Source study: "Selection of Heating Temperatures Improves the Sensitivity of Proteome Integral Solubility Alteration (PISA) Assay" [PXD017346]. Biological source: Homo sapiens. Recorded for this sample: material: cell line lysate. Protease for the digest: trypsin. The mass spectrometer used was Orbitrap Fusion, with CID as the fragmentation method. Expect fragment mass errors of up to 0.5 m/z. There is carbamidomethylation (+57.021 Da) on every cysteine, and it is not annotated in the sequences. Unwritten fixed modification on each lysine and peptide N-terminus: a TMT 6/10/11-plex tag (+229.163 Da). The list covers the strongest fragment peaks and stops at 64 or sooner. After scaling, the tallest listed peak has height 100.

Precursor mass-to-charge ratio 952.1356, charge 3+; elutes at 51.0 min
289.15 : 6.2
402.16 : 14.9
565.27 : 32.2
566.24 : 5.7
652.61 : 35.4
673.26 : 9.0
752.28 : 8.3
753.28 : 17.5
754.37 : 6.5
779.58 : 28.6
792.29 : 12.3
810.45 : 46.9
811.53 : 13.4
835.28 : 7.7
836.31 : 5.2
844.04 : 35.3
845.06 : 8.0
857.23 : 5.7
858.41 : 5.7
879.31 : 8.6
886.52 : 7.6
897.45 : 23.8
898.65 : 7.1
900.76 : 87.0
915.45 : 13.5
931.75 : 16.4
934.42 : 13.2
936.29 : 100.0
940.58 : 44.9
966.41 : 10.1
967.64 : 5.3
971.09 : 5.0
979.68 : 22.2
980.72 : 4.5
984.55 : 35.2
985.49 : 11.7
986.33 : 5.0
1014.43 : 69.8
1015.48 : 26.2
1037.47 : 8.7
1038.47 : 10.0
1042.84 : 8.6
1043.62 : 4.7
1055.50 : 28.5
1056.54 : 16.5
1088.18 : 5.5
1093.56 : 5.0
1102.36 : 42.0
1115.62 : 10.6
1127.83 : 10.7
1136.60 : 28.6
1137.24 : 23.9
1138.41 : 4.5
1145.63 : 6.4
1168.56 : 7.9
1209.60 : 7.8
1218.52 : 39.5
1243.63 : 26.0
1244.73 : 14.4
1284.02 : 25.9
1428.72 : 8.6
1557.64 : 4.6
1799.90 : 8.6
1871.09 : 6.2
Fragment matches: 289.15 [y2+] | 402.16 [y3+] | 565.27 [y4+] | 652.61 [y5+] | 753.28 [y6+] | 810.45 [y7+] | 897.45 [y8+] | 984.55 [y9+] | 1055.50 [y10+] | 1168.56 [y11+] | 752.28 [b4+] | 915.45 [b5+] | 1014.43 [b6+] | 1115.62 [b7+] | 1243.63 [b8+] | 1428.72 [b10+] | 1557.64 [b11+] | 779.58 [b11++] | 844.04 [b12++] | 1799.90 [b13+] | 900.76 [b13++] | 1871.09 [b14+] | 936.29 [b14++] | 979.68 [b15++] | 1102.36 [b18++] | 1145.63 [b19++] | 1284.02 [b21++] | 792.29 [y7-H2O+] | 879.31 [y8-H2O+] | 966.41 [y9-H2O+] | 1037.47 [y10-H2O+] | 1038.47 [y10-NH3+] | 1136.60 [b19-H2O++] | 566.24 [y4+ 13C] | 754.37 [y6+ 13C] | 811.53 [y7+ 13C] | 985.49 [y9+ 13C] | 1015.48 [b6+ 13C] | 1056.54 [y10+ 13C] | 1244.73 [b8+ 13C]
Suggested sequence: PMFFYVTQGQEEIASSGTSYLNR
Estimated confidence: very high
Theoretical neutral mass: 2853.3846 Da | Mass error: +0.1 ppm | Bond coverage: 17 of 22 | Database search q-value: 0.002 | From protein: Regulator of nonsense transcripts 1 (UPF1, Q92900) | Residues: 756-778 | Stretches of unproven order: P1-F4, G9-Q10, N22-R23